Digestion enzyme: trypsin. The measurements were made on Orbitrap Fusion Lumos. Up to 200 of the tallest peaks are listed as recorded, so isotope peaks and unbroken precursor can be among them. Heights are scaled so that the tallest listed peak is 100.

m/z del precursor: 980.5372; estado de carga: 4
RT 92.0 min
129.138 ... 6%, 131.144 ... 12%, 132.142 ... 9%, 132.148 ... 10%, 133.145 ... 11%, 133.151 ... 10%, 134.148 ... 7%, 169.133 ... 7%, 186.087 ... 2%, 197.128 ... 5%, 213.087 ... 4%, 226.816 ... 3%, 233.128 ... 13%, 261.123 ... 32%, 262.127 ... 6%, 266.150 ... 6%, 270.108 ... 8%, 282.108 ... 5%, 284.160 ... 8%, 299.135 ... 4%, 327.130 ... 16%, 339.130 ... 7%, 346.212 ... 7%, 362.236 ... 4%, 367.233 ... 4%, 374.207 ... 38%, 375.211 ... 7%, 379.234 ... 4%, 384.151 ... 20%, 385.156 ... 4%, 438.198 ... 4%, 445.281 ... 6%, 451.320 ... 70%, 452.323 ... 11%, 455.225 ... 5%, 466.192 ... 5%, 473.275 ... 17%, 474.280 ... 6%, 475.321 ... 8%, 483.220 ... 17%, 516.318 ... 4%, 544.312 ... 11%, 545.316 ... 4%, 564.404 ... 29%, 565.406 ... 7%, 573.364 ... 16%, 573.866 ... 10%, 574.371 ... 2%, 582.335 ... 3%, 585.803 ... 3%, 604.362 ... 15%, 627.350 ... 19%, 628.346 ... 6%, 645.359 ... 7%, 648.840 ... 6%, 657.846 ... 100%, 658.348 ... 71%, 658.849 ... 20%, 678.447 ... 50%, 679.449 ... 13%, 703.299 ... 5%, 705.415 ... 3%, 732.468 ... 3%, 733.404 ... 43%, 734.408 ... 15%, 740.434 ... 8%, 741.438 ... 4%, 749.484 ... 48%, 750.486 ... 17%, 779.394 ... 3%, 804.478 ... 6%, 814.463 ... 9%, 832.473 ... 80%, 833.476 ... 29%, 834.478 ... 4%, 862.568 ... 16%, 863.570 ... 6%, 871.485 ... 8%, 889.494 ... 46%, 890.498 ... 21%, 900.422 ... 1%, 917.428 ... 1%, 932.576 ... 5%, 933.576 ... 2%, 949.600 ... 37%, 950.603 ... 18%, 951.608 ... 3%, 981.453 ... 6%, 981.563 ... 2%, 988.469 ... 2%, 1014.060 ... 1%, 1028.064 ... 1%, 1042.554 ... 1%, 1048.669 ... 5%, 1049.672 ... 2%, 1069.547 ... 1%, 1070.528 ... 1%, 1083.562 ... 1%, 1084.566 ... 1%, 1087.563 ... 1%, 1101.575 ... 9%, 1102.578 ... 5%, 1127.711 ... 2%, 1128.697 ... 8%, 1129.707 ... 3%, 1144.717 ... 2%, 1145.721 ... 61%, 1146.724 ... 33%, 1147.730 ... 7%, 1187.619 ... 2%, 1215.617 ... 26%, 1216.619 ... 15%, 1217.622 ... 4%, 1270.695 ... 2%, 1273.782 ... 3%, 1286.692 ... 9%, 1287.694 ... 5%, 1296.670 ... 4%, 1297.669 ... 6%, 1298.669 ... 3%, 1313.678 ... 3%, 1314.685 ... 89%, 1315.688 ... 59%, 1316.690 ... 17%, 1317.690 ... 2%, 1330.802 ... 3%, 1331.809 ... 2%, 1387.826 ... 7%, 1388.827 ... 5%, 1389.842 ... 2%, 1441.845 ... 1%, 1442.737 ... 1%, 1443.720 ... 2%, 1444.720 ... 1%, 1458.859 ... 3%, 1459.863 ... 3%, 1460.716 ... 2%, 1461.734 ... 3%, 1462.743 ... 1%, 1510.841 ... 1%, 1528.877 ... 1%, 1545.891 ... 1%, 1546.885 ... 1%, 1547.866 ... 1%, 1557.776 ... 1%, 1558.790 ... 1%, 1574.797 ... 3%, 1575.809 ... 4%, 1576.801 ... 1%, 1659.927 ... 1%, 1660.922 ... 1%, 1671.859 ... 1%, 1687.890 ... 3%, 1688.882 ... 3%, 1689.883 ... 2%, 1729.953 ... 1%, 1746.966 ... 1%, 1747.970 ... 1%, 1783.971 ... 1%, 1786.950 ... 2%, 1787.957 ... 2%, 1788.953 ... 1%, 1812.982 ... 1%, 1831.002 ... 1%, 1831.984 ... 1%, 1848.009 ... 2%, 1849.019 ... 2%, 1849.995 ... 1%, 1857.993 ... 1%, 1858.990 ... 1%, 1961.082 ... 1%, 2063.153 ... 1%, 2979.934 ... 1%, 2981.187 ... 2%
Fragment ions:
  451.320 y1
  564.404 y2
  678.447 y3
  749.484 y4
  862.568 y5
  949.600 y6
  1048.669 y7
  1145.721 y8
  573.364 y8^2+
  1273.782 y9
  1330.802 y10
  1387.826 y11
  1458.859 y12
  1545.891 y13
  1659.927 y14
  1746.966 y15
  1848.009 y16
  1961.082 y17
  362.236 b1
  475.321 b2
  604.362 b3
  733.404 b4
  832.473 b5
  889.494 b6
  1101.575 b8
  1215.617 b9
  1314.685 b10
  1574.797 b12
  1687.890 b13
  1786.950 b14
  1857.993 b15
  932.576 y6-NH3
  1127.711 y8-H2O
  1128.697 y8-NH3
  1441.845 y12-NH3
  1528.877 y13-NH3
  1729.953 y15-NH3
  1831.002 y16-NH3
  814.463 b5-H2O
  871.485 b6-H2O
  1083.562 b8-H2O
  1296.670 b10-H2O
  1297.669 b10-NH3
  1557.776 b12-NH3
  705.415 a4
  804.478 a5
  1187.619 a9
  1286.692 a10
  169.133 int(VP-CO)
  186.087 int(GQ)
  197.128 int(VP)
  213.087 int(PN[Deamidated])
  233.128 int(PY-CO)
  261.123 int(PY)
  266.150 int(PVS-H2O)
  270.108 int(GPN[Deamidated])
  284.160 int(PVS)
  327.130 int(PN[Deamidated]N)
  374.207 int(PYI)
  384.151 int(GPN[Deamidated]N)
  473.275 int(VPYI)
  544.312 int(PYIVA)
  645.359 int(PYIVAT)
  129.138 reporter
  131.144 reporter
  132.142 reporter
  132.148 reporter
  133.145 reporter
  133.151 reporter
  134.148 reporter
  262.127 int(PY) M+1
  375.211 int(PYI) M+1
  385.156 int(GPN[Deamidated]N) M+1
  452.323 y1 M+1
  474.280 int(VPYI) M+1
  545.316 int(PYIVA) M+1
  565.406 y2 M+1
  573.866 y8^2+ M+1
  574.371 y8^2+ M+2
  679.449 y3 M+1
  734.408 b4 M+1
  750.486 y4 M+1
  833.476 b5 M+1
  834.478 b5 M+2
  863.570 y5 M+1
  890.498 b6 M+1
  933.576 y6-NH3 M+1
  950.603 y6 M+1
  951.608 y6 M+2
  1049.672 y7 M+1
  1084.566 b8-H2O M+1
  1102.578 b8 M+1
  1129.707 y8-NH3 M+1
  1146.724 y8 M+1
  1147.730 y8 M+2
  1216.619 b9 M+1
  1217.622 b9 M+2
  1287.694 a10 M+1
  1298.669 b10-NH3 M+1
  1315.688 b10 M+1
  1316.690 b10 M+2
  1317.690 b10 M+3
  1331.809 y10 M+1
  1388.827 y11 M+1
  1389.842 y11 M+2
  1459.863 y12 M+1
  1546.885 y13 M+1
  1558.790 b12-NH3 M+1
  1575.809 b12 M+1
  1576.801 b12 M+2
  1660.922 y14 M+1
  1688.882 b13 M+1
  1689.883 b13 M+2
  1747.970 y15 M+1
  1787.957 b14 M+1
  1788.953 b14 M+2
  1849.019 y16 M+1
  1858.990 b15 M+1
Candidate sequences: {"[TMTpro]-GIEEVGPN[Deamidated]NVPYIVATITSNSAGGQPVSLANLK[TMTpro]": "strong, 95%"}
Chemical formula: C161[13C]14H286N40[15N]4O56; Calculated monoisotopic mass: 3918.1235 Da; Order not fixed by the main ion series: P7-N8, P11-Y12